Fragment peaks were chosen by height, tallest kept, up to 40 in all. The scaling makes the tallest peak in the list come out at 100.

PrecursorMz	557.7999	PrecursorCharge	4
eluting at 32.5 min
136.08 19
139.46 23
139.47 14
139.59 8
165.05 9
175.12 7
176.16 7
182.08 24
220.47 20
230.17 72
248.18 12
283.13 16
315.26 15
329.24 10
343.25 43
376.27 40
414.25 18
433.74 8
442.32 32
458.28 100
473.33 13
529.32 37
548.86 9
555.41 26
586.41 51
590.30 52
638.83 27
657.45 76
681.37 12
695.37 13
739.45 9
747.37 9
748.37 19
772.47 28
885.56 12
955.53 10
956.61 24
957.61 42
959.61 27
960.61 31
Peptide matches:
#1 (tmt)-VLLPC(cam)VEEEHEHIPAAR | high
Chemical formula: C95[13C]4H159N26[15N]O29S
Theoretical neutral mass: 2227.1622 Da
Explained intensity: 16%
Cleavages seen: 5 of 16
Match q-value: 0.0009
Order taken from the database: P4-I13, P14-A16
Fragment annotation:
136.08 19 = n/a
139.46 23 = n/a
139.47 14 = n/a
139.59 8 = n/a
165.05 9 = n/a
175.12 7 = y1
176.16 7 = n/a
182.08 24 = n/a
220.47 20 = n/a
230.17 72 = cleaved tag
248.18 12 = n/a
283.13 16 = n/a
315.26 15 = n/a
329.24 10 = b1
343.25 43 = n/a
376.27 40 = n/a
414.25 18 = y4
433.74 8 = n/a
442.32 32 = b2
458.28 100 = n/a
473.33 13 = n/a
529.32 37 = n/a
548.86 9 = n/a
555.41 26 = b3
586.41 51 = n/a
590.30 52 = n/a
638.83 27 = n/a
657.45 76 = n/a
681.37 12 = n/a
695.37 13 = n/a
739.45 9 = n/a
747.37 9 = n/a
748.37 19 = n/a
772.47 28 = n/a
885.56 12 = n/a
955.53 10 = n/a
956.61 24 = n/a
957.61 42 = n/a
959.61 27 = n/a
960.61 31 = n/a

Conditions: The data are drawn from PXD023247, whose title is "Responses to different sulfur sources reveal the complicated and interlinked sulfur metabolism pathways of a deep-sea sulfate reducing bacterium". Biological source: Oceanidesulfovibrio marinus. Sample conditions: run type: fraction series; strain: CS1; material: cells. Peptides were produced with trypsin as the protease. Fragment spectra were generated by HCD and measured on Q Exactive Plus.